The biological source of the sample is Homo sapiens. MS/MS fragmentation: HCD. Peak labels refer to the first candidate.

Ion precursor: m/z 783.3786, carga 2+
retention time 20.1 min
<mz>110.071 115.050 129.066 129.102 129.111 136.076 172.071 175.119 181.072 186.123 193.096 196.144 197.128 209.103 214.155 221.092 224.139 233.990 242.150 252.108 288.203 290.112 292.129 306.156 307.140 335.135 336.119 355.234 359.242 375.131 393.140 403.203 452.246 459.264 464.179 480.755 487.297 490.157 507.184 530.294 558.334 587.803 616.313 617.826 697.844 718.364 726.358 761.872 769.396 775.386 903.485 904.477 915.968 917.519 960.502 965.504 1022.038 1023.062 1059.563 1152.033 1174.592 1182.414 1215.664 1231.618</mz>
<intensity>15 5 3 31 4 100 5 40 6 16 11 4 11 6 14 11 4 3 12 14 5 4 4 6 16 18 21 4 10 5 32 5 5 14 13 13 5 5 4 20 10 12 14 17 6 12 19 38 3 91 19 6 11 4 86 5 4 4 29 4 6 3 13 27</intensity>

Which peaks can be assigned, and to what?
y1+ +R 175.119
y2+ +L 288.203
y3+ +A 359.242
y4+ +Q 487.297
y5+ +A 558.334
y6+ +C[+57.0215] 718.364
y7+ +G 775.386
y8+ +K 903.485
y8++ 452.246
y9+ +G 960.502
y9++ 480.755
y10+ +V 1059.563
y10++ 530.294
y11+ +D 1174.592
y11++ 587.803
y12+ +G 1231.618
y12++ 616.313
y13++ +Y 697.844
y14++ +G 726.358
b1+ +[+43.0058]-A 115.050
b2+ +G 172.071
b3+ +Y 335.135
b5+ +GD 507.184
a3+ 307.140
internal-GK 186.123
internal-GY-CO 193.096
internal-GY 221.092
internal-YGD 336.119
internal-GYGD 393.140
imm Y 136.076

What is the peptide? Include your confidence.
[+43.0058]-AGYGDVGKGC[+57.0215]AQALR
Match probability: 99%
Runners-up: none found